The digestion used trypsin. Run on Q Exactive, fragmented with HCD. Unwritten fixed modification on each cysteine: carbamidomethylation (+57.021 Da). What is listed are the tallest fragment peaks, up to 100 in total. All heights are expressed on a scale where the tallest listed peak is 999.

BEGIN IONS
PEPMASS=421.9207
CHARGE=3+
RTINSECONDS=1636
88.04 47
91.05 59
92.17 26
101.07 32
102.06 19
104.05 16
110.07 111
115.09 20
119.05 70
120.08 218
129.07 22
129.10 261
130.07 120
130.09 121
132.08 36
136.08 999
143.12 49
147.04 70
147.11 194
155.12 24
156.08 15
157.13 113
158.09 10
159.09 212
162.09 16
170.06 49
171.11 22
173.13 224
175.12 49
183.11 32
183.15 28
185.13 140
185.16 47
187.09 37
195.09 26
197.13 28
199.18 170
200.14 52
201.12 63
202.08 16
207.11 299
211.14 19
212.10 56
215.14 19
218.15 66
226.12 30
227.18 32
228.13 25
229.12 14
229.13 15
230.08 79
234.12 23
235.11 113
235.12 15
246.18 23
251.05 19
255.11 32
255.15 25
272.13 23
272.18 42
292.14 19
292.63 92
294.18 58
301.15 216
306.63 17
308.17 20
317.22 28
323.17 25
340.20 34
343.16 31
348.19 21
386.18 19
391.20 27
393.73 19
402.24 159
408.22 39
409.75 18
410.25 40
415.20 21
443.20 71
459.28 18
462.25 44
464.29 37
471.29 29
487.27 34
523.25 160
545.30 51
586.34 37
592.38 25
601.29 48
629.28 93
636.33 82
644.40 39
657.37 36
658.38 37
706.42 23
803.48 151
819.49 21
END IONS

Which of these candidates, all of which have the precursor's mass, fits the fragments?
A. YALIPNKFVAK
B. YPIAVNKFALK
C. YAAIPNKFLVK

Candidate A.

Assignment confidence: very high
Peak identities:
ion	m/z
Imm-Y	136.08
a2	207.11
y1-H2O	129.10
Imm-F	120.08
y1	147.11
y7^2	402.24
y7	803.48
y1-NH3	130.09
b2	235.11
y2	218.15
y2-NH3	201.12
y2-H2O	200.14
y4	464.29
internal PNKFV	586.34
internal PNKFVA	657.37
internal PNK	340.20
internal PNKF	487.27
y3	317.22
y5	592.38
y6	706.42
b3	348.19
y7-NH3^2	393.73
Apparently also in the isolation window: DRNGWIDNFK (3+, m/z 422.21): b2 272.13, y2 294.18, b3 386.18, y3 408.22, b4 443.20, y4 523.25, b5 629.28, y5 636.33